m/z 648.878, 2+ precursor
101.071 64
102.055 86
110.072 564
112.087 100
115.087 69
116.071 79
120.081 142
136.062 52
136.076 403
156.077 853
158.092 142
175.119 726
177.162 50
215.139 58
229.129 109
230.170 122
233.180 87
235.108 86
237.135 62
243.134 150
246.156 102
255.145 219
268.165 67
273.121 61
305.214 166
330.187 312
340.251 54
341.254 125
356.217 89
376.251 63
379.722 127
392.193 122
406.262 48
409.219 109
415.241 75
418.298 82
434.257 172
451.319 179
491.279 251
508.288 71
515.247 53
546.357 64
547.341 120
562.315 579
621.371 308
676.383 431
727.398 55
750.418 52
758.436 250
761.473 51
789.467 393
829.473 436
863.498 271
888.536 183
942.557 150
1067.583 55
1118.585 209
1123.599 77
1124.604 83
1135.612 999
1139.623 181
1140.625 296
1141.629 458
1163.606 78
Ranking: {"(tmtpro)-ELELVYAR": 0.99}
Calculated monoisotopic mass: 1295.7410 Da | Protein: Major vault protein (MVP, Q14764) | Residues: 767-774 | Organism: Homo sapiens | Stretches of unproven order: none
Identified fragments:
101.071 64 none
102.055 86 imm(E)
110.072 564 none
112.087 100 imm(R-NH3)
115.087 69 none
116.071 79 none
120.081 142 none
136.062 52 none
136.076 403 imm(Y)
156.077 853 none
158.092 142 y1-NH3
175.119 726 y1
177.162 50 none
215.139 58 none
229.129 109 y2-NH3
230.170 122 none
233.180 87 none
235.108 86 none
237.135 62 none
243.134 150 none
246.156 102 y2
255.145 219 none
268.165 67 none
273.121 61 none
305.214 166 whole tag
330.187 312 none
340.251 54 none
341.254 125 none
356.217 89 LEL internal
376.251 63 none
379.722 127 none
392.193 122 y3-NH3
406.262 48 a1
409.219 109 y3
415.241 75 none
418.298 82 none
434.257 172 b1
451.319 179 none
491.279 251 none
508.288 71 y4
515.247 53 none
546.357 64 none
547.341 120 b2
562.315 579 none
621.371 308 y5
676.383 431 b3
727.398 55 none
750.418 52 y6
758.436 250 none
761.473 51 a4
789.467 393 b4
829.473 436 none
863.498 271 y7
888.536 183 b5
942.557 150 none
1067.583 55 none
1118.585 209 none
1123.599 77 none
1124.604 83 none
1135.612 999 none
1139.623 181 none
1140.625 296 none
1141.629 458 none
1163.606 78 none

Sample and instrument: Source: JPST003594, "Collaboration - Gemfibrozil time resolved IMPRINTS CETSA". Source organism: Homo sapiens. Sample details: strain: PC3; fraction: 7. Proteins were subjected to digestion with trypsin. Instrument: Q Exactive (fragmentation by HCD).